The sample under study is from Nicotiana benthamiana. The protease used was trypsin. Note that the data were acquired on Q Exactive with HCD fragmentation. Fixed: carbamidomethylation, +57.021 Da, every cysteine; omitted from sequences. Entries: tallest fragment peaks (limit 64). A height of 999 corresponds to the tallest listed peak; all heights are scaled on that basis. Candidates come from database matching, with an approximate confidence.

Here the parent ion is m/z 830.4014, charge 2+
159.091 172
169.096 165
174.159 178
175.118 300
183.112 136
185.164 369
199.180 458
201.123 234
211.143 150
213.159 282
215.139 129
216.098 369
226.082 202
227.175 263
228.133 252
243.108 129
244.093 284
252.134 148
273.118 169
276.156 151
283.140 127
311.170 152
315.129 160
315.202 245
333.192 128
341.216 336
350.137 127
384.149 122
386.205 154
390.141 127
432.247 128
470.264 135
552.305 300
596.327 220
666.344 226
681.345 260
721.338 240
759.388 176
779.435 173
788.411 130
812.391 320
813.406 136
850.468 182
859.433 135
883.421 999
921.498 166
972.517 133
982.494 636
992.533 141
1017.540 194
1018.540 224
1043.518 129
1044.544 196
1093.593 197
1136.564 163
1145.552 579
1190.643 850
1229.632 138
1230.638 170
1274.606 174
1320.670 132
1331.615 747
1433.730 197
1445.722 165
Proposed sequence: LSQGEYVAMEYLEK
Match confidence: 99%
PTMs: none
Chemical formula: C74H114N16O25S
Monoisotopic mass: 1658.7862 Da
Error: +1.2 ppm
Share of listed intensity explained: 36%
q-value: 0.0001
Observed mass: 1658.788 Da
Order taken from the database: L1-S2, Y11-L12, E13-K14
Marked peaks:
- 883.421: y7
- 1331.615: y11
- 982.494: y8
- 1145.552: y9
- 812.391: y6
- 552.305: y4
- 681.345: y5
- 721.338: y12-H2O^2
- 201.123: b2
- 1274.606: y10
- 273.118: SQG internal
- 315.129: QGE internal
- 386.205: b4
- 311.170: b3-H2O
- 276.156: y2
- 183.112: b2-H2O
- 350.137: GEY internal